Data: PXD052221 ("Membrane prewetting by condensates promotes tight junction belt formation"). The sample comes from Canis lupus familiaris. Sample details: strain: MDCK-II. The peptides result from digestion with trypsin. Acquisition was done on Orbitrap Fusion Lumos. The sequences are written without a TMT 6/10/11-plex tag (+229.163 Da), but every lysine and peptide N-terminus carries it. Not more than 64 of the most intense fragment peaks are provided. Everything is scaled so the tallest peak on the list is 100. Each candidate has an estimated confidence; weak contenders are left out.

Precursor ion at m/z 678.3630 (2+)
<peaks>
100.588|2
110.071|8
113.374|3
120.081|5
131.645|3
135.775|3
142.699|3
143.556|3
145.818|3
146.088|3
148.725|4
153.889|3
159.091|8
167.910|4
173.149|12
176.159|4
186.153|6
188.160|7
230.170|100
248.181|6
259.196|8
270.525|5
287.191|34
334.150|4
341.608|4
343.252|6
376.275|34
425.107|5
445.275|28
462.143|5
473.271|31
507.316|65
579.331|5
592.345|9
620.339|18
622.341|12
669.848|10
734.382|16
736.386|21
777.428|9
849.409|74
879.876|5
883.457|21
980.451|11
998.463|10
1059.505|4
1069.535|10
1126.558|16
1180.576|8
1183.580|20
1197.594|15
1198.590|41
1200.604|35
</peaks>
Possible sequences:
- GWFNDMK: very high
Chemical formula: C57[13C]8H96N12[15N]2O15S
Calculated mass: 1354.7109 Da
Precursor error: +0.4 ppm
Protein: Hepatitis A virus cellular receptor 1 (HAVCR1, A0A8P0NP67)
Species: Canis lupus
Order taken from the database: none
Peak labels: {"120.081": "immonium F", "159.091": "immonium W", "230.170": "whole tag", "259.196": "a1", "287.191": "b1", "376.275": "y1", "445.275": "a2", "473.271": "b2", "507.316": "y2", "592.345": "a3", "620.339": "b3", "622.341": "y3", "669.848": "p-NH3²⁺", "734.382": "b4", "736.386": "y4", "849.409": "b5", "883.457": "y5", "980.451": "b6", "1069.535": "y6"}